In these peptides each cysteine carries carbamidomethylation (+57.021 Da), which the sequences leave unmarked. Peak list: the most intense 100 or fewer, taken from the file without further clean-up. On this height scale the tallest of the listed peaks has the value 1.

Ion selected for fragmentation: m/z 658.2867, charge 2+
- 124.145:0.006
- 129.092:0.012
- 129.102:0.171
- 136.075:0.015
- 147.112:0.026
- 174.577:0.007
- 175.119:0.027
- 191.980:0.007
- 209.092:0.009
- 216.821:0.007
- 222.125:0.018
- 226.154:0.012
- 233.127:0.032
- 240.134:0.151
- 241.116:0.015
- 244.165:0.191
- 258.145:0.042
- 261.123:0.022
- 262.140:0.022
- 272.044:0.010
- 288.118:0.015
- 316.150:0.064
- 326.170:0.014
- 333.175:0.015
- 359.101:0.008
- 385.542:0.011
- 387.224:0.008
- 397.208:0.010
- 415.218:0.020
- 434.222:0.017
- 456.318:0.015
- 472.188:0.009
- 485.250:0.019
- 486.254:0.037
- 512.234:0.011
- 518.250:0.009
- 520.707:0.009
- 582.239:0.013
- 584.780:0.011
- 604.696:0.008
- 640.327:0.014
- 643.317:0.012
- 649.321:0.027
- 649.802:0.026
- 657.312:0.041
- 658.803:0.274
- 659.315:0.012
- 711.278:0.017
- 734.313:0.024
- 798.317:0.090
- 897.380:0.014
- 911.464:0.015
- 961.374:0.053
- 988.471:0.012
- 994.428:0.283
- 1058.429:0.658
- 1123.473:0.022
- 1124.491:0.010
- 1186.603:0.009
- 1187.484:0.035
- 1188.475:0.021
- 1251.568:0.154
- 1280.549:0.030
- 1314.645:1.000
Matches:
1. KEPYSEEMM[Oxidation]R, 0.65
2. KEPYSEEM[Oxidation]MR, 0.30
Taxon: Mus musculus; Precursor neutral mass: 1314.559 Da
Fragment annotation, taking the likeliest candidate: {"136.08": "imm(Y)", "175.12": "y1", "240.13": "b2-H2O", "241.12": "b2-NH3", "258.15": "b2", "472.19": "y7-H2O++", "520.71": "y8-H2O++", "582.24": "y4", "711.28": "y5", "734.31": "y6-CH4SO", "798.32": "y6", "897.38": "y7-CH4SO", "961.37": "y7", "994.43": "b8", "1058.43": "y8", "1123.47": "y9-CH4SO", "1187.48": "y9"}

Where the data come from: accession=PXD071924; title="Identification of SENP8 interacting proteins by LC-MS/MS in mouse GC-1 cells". The sample originates from Mus musculus. Conditions of this sample: strain: GC-1 spermatogonial cell line; material: cell lysate; genotype: Flag-SENP8 overexpression; extract: anti-Flag immunoprecipitation, in-gel digest. Digestion was done with trypsin. The instrument used was Orbitrap Fusion Lumos. Note that fragments of known charge are reported as if singly charged.